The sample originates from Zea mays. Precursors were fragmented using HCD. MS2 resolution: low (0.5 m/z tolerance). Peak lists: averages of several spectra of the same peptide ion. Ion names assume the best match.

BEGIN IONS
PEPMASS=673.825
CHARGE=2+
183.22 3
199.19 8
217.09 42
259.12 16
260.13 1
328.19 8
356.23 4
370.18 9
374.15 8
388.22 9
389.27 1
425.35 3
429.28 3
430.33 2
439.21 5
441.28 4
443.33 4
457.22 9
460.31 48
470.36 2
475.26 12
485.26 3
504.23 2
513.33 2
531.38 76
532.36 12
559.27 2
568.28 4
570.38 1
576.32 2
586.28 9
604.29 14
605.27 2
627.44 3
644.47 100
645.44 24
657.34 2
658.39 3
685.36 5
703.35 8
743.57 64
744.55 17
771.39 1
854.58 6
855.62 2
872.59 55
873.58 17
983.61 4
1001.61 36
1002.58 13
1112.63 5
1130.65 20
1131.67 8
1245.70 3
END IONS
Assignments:
* 460.31 = y4
* 531.38 = y5
* 644.47 = y6
* 743.57 = y7
* 872.59 = y8
* 1001.61 = y9
* 1130.65 = y10
* 1245.70 = y11
* 217.09 = b2
* 475.26 = b4
* 604.29 = b5
* 703.35 = b6
* 443.33 = y4-17
* 513.33 = y5-18
* 627.44 = y6-17
* 854.58 = y8-18
* 983.61 = y9-18
* 1112.63 = y10-18
* 199.19 = b2-18
* 328.19 = b3-18
* 457.22 = b4-18
* 586.28 = b5-18
* 685.36 = b6-18
* 576.32 = a5
* 532.36 = y5 isotope
* 605.27 = b5 isotope
* 645.44 = y6 isotope
* 744.55 = y7 isotope
* 873.58 = y8 isotope
* 1002.58 = y9 isotope
* 1131.67 = y10 isotope
Candidates, best first:
1. TDEEEVIAGLDR (99%)
Mods: none
Elemental formula: C55H91N15O24
Theoretical neutral mass: 1345.6361 Da
Share of listed intensity explained: 88%
Bonds covered: 8 of 11